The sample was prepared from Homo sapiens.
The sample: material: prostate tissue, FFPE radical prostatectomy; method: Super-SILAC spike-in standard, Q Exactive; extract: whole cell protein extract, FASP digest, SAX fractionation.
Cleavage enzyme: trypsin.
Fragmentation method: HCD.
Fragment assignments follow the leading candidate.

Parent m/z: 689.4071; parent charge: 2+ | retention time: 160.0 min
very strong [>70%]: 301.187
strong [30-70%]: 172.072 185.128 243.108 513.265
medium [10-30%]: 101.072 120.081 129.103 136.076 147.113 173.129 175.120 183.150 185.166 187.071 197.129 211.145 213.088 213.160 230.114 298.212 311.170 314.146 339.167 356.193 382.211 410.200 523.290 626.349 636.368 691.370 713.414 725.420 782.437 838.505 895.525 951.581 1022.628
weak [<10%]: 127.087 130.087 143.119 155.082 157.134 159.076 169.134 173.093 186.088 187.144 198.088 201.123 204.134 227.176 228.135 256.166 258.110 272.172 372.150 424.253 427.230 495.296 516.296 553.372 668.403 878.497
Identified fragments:
147.113	y1 +K
204.134	y2 +G
301.187	y3 +P
513.265	y5 +PD
626.349	y6 +L
725.420	y7 +V
838.505	y8 +L
951.581	y9 +L
1022.628	y10 +A
172.072	b2 +GN
243.108	b3 +A
356.193	b4 +L
427.230	b5 +A
129.103	y1-H2O
130.087	y1-NH3
339.167	b4-NH3
410.200	b5-NH3
523.290	b6-NH3
636.368	b7-NH3
127.087	internal PG-CO
155.082	internal PG
157.134	internal AL-CO
183.150	internal LP-CO
185.128	internal AL
185.166	internal LV-CO
186.088	internal NA
211.145	internal LP
213.088	internal PD
213.160	internal LV
227.176	internal LL
256.166	internal ALA
298.212	internal LAL
Top candidate: GNALALLVLPDPGK
Reliability: 0.98
PTMs: none; Calculated mass: 1376.8028 Da; Precursor mass error: -2.3 ppm; Explained intensity: 64%; Cleavages seen: 11 of 13; Protein's organism: Homo sapiens; Observed mass: 1376.800 Da; Residues whose order the peaks leave open: G1-N2, P10-D11